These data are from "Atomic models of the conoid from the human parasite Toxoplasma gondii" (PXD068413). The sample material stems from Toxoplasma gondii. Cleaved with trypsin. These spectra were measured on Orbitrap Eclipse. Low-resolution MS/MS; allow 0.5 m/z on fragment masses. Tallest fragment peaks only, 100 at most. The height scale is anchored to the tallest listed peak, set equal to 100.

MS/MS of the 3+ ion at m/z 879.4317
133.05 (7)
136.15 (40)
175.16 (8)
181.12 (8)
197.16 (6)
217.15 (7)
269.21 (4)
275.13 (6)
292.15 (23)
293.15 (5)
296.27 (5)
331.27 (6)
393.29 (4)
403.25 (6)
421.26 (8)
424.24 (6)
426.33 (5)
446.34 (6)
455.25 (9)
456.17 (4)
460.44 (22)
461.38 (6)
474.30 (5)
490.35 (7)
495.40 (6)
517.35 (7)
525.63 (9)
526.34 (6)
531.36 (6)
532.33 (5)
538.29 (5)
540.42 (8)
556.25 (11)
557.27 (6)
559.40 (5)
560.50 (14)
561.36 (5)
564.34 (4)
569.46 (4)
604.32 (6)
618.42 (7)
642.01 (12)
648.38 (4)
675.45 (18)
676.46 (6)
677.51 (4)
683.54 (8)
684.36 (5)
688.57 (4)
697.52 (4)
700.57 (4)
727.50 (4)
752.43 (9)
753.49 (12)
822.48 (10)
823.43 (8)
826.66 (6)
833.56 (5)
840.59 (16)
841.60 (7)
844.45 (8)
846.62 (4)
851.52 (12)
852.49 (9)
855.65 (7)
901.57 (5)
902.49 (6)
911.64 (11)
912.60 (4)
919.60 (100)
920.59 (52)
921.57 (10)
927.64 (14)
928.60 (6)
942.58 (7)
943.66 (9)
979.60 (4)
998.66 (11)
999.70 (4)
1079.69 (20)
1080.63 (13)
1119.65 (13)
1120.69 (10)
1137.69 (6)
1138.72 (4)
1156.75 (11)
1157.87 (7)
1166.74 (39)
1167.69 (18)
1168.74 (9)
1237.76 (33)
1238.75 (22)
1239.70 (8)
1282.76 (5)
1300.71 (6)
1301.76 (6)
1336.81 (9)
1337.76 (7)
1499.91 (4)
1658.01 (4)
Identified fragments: y1 175.16 | y3 331.27 | y5 517.35 | y6 618.42 | y7 675.45 | y8 822.48 | y9 919.60 | y9^2 460.44 | y10 1079.69 | y10^2 540.42 | y11 1166.74 | y12 1237.76 | y13 1336.81 | y14 1499.91 | y16 1658.01 | b2 292.15 | b3 455.25 | b4 556.25 | b6 752.43 | b7 851.52 | b8 979.60 | b10 1137.69 | b11 1300.71 | b12^2 700.57 | y9-H2O 901.57 | b4-H2O 538.29 | b7-H2O 833.56 | b10-H2O 1119.65 | b11-H2O 1282.76 | imm(Y) 136.15 | y7 13C 676.46 | y9 13C 920.59 | y10 13C 1080.63 | b10-H2O 13C 1120.69 | b10 13C 1138.72 | y11 13C 1167.69 | y12 13C 1238.75 | b11 13C 1301.76 | y13 13C 1337.76
Assignment: YQYTPVVQASYVASC(+57.02)PFGTSVGVR
ID confidence: 0.99
Modifications: carbamidomethylation on C15
Molecular formula: C119H178N30O36S
Intensity explained: 59%
Cleavages seen: 18 of 23
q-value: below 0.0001
Protein's organism: Toxoplasma gondii